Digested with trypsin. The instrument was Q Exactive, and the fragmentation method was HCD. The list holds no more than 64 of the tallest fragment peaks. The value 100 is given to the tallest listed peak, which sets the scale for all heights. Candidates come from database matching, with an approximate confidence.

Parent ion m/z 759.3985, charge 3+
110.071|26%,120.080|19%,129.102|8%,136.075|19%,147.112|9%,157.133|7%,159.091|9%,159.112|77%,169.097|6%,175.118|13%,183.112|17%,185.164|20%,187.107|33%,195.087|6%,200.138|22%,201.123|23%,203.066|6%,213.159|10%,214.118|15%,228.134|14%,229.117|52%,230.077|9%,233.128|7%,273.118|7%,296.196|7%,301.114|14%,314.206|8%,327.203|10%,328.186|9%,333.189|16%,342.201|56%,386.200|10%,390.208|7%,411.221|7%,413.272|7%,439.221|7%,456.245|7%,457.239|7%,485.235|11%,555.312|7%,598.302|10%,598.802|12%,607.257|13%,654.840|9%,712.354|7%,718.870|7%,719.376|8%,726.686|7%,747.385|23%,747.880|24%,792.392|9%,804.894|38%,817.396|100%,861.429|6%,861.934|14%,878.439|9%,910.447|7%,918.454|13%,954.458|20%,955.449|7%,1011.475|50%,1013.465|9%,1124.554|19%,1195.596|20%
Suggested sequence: LDIVNLN[Deamidated]GGAIALGHPLGC[Carbamidomethyl]SGAR (0.98)
Mods: deamidation on N7 and carbamidomethylation on C19
Elemental formula: C97H162N30O31S
Theoretical neutral mass: 2275.1743 Da
Precursor error: -0.3 ppm
Backbone bonds with an ion: 16 of 22
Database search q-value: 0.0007
Measured neutral mass: 2275.174 Da
Stretches of unproven order: L1-D2, G9-A10, P16-L17, G18-C19, S20-A22
Fragment matches:
| m/z | ion |
|---|---|
| 817.396 | y8 |
| 342.201 | b3 |
| 229.117 | b2 |
| 1011.475 | y10 |
| 804.894 | y17++ |
| 110.071 | H immonium |
| 747.880 | y16++ isotope |
| 201.123 | a2 |
| 747.385 | y16++ |
| 200.138 | internal NL-CO |
| 185.164 | internal IV-CO |
| 954.458 | y9 |
| 1195.596 | y12 |
| 1124.554 | y11 |
| 214.118 | internal VN |
| 228.134 | internal NL |
| 301.114 | internal N[Deamidated]GGA |
| 607.257 | y6 |
| 175.118 | y1 |
| 918.454 | y19++ |
| 598.802 | y12++ isotope |
| 598.302 | y12++ |
| 213.159 | internal IV |
| 327.203 | internal IVN |
| 328.186 | internal DIV |
| 230.077 | internal N[Deamidated]GG |
| 654.840 | y13++ |
| 719.376 | y15++ isotope |
| 314.206 | a3 |
| 718.870 | y15++ |
| 390.208 | y4 |
| 555.312 | b5 |
| 861.429 | y18++ |
| 195.087 | internal GH |